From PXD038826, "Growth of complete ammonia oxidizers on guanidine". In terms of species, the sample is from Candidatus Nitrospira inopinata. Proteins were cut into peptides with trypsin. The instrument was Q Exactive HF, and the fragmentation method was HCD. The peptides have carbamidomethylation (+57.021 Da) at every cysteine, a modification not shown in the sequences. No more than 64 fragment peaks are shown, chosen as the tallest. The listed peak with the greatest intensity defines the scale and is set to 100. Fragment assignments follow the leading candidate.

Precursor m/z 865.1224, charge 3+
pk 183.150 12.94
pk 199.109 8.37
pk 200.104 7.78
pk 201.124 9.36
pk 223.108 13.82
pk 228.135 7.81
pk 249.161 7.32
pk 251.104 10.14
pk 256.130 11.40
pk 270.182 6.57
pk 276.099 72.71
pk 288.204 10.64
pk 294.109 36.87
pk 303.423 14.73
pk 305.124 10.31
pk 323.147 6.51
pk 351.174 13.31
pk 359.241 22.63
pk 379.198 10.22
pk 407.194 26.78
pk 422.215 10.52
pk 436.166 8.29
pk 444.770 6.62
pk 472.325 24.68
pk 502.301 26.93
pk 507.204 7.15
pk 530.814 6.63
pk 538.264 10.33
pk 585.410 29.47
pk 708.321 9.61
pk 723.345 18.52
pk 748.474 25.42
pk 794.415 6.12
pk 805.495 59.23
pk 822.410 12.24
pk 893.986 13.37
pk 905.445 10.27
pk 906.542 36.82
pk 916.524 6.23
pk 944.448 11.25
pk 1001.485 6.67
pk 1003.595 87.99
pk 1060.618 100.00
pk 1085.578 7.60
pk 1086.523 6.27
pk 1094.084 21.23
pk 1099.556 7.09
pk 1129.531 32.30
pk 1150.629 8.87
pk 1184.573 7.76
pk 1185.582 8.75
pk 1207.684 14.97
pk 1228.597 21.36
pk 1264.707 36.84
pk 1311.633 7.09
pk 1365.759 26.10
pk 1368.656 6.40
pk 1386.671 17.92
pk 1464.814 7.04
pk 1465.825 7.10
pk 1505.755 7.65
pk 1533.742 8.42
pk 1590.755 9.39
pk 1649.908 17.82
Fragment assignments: y2+ +LR at 288.204, y3+ +A at 359.241, y4+ +L at 472.325, y5+ +L at 585.410, y6+ +Y at 748.474, y7+ +G at 805.495, y8+ +T at 906.542, y9+ +P at 1003.595, y9++ at 502.301, y10+ +G at 1060.618, y10++ at 530.814, y11+ +F at 1207.684, y12+ +G at 1264.707, y13+ +T at 1365.759, y14+ +V at 1464.814, y16+ +GQ at 1649.908, y17++ +H at 893.986, y21++ at 1094.084, y22++ +I at 1150.629, b2+ +[Carbamyl]-SY at 294.109, b3+ +I at 407.194, b6+ +SDV at 708.321, b8+ +VH at 944.448, b10+ +GQ at 1129.531, b11+ +V at 1228.597, b13+ +TG at 1386.671, b14+ +F at 1533.742, b15+ +G at 1590.755, y8-H2O++ at 444.770, y21-NH3++ at 1085.578, b2-H2O+ at 276.099, b12-H2O+ at 1311.633, b13-H2O+ at 1368.656, a3+ at 379.198, PT internal at 199.109, IS internal at 201.124, QV internal at 228.135, GPT internal at 256.130, HGQ internal at 323.147, VHGQ internal at 422.215, y14+ isotope at 1465.825
Suggested sequence: [Carbamyl]-SYISDVVHGQVTGFGPTGYLLALR (fairly high)
Theoretical neutral mass: 2592.3336 Da; Precursor mass error: +4.5 ppm; Bond coverage: 18 of 23; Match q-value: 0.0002; Order taken from the database: S1-Y2, S4-V6, G9-Q10, L23-R24